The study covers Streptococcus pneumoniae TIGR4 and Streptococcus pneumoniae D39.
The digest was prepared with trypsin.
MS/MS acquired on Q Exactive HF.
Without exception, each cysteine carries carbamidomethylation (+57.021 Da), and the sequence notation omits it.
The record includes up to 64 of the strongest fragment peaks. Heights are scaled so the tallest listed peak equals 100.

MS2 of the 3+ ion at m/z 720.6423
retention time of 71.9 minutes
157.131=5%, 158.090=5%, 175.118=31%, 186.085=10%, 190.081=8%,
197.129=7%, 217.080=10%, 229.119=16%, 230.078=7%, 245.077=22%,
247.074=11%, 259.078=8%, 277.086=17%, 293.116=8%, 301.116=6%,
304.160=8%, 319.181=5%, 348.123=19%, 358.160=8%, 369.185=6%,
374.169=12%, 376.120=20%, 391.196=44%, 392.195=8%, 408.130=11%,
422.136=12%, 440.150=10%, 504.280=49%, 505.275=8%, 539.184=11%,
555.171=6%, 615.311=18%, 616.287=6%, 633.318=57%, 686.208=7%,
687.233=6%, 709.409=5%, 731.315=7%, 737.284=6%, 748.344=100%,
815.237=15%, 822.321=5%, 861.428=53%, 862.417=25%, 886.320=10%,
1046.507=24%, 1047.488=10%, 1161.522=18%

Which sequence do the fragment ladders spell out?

With m/z 720.6423 and charge 3+, the precursor has a neutral mass of 2158.905 Da.

y ions, from the C-terminus, starting at water plus a proton (19.018):
y1 175.118: +156.100 = R
y2 304.160: +129.042 = E
y3 391.196: +87.036 = S
y4 504.280: +113.084 = L/I
y5 633.318: +129.038 = E
y6 748.344: +115.026 = D
y7 861.428: +113.084 = L/I
y9 1046.507: +185.079 = a gap that may be A + N, or G + Q (this step gives no order)
y10 1161.522: +115.015 = D
Going from the last y ion to the whole peptide (MH+): 998.39 = residues not identified by this step

b ladder, starting at 1.007 for a proton, read from the N-terminus:
b2 247.074: +246.067 = a gap that may be D + M (this step gives no order)
b3 376.120: +129.046 = E
b4 539.184: +163.064 = Y
b5 686.208: +147.024 = M(+15.99)

Joining the ladders at b 686.208 and y 1161.522: 313.19 = residues not identified by this step

Partial sequence: <gap 246.067>EYM[Oxidation]<gap 313.19>D<gap 185.079>LDELSER. I and L are not distinguished.

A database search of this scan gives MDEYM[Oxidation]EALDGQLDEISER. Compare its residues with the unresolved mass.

246.067 = MD (calculated 246.067)
313.19 = EAL (calculated 313.164)
185.079 = GQ (calculated 185.080)
Whole peptide: calculated 2158.903 Da, measured 2158.905.

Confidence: very strong
Peak annotations: y6 (748.344), y5 (633.318), y7 (861.428), y4 (504.280), y3 (391.196), y1 (175.118), y9 (1046.507), int DE (245.077), b3 (376.120), a3 (348.123), y10 (1161.522), y5-H2O (615.311), int M[Oxidation]E (277.086), int LD (229.119), int EYM[Oxidation]-H2O (422.136), y3-NH3 (374.169), b4 (539.184), b2 (247.074), int GQ (186.085), int SE (217.080), int EYM[Oxidation] (440.150), y2 (304.160), int LDE (358.160), y6-NH3 (731.315), b5 (686.208), y5-NH3 (616.287), int DEYM[Oxidation] (555.171), int DGQ (301.116), y1-NH3 (158.090)